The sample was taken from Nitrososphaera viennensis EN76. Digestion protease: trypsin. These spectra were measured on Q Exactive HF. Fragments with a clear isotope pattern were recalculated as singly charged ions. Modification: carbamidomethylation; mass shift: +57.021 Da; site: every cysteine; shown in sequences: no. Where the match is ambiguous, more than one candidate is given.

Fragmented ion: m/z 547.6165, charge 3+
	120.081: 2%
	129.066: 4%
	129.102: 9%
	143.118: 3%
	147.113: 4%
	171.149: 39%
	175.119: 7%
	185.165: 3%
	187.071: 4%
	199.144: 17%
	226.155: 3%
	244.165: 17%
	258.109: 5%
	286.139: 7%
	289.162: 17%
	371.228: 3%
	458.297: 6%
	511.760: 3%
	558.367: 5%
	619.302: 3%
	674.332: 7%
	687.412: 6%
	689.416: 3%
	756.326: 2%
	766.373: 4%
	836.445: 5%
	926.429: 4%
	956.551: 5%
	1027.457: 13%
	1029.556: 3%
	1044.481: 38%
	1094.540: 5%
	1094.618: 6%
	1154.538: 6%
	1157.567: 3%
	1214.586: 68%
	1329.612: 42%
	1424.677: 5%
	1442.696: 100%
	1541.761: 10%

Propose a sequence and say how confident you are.
VVLDGIPASDRNDGGR (99%)

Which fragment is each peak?
y(1): 175.119
y(3): 289.162
y(6): 674.332
y(10): 1044.481
y(11): 1157.567
y(12): 1214.586
y(13): 1329.612
y(14): 1442.696
y(15): 1541.761
b(2): 199.144
y(10)-17: 1027.457
y(14)-18: 1424.677
a(2): 171.149
internal-LDG: 286.139

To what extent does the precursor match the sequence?
The m/z should be 547.6165 in theory, so the error is -0.1 ppm.

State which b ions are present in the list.
b2.

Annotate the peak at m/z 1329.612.
For m/z 1329.612, the assignment is y(13): the last 13 residues (DGIPASDRNDGGR), charge 1+.